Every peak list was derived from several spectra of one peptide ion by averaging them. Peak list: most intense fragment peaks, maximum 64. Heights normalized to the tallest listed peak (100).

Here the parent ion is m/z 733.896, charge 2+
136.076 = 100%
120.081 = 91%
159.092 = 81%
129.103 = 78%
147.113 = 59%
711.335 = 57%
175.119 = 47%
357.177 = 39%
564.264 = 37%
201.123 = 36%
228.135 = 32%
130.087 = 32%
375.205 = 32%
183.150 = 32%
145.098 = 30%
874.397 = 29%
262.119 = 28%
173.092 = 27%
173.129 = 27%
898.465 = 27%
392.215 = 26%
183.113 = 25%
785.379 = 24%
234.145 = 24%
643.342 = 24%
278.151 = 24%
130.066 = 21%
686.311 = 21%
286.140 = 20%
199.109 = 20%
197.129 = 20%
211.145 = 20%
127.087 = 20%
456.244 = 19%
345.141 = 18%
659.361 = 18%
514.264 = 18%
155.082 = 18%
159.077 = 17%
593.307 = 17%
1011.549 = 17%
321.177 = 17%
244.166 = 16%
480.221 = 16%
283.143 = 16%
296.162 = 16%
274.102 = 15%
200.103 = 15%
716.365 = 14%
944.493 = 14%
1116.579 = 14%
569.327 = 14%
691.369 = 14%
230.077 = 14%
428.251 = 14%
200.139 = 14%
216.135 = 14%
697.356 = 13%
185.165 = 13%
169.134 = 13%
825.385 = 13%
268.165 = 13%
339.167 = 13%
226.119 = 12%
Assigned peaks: 514.26 y5+, 686.31 y7+ +GD, 785.38 y8+ +V, 898.47 y9+ +L, 1011.55 y10+ +I, 228.14 b3+ +AGV, 357.18 b4+ +E, 456.24 b5+ +V, 569.33 b6+ +I, 201.12 y2-H2O+, 339.17 b4-H2O+, 200.14 a3+, 428.25 a5+
Proposed sequence: AGVEVILVGDHASSL
ID confidence: 99%
Modifications: none
Calculated monoisotopic mass: 1465.7777 Da
Bond coverage: 7 of 14
Stretches of unproven order: A1-V3, G9-D10, H11-L15

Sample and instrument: Species sampled: Escherichia coli. The method of fragmentation was HCD.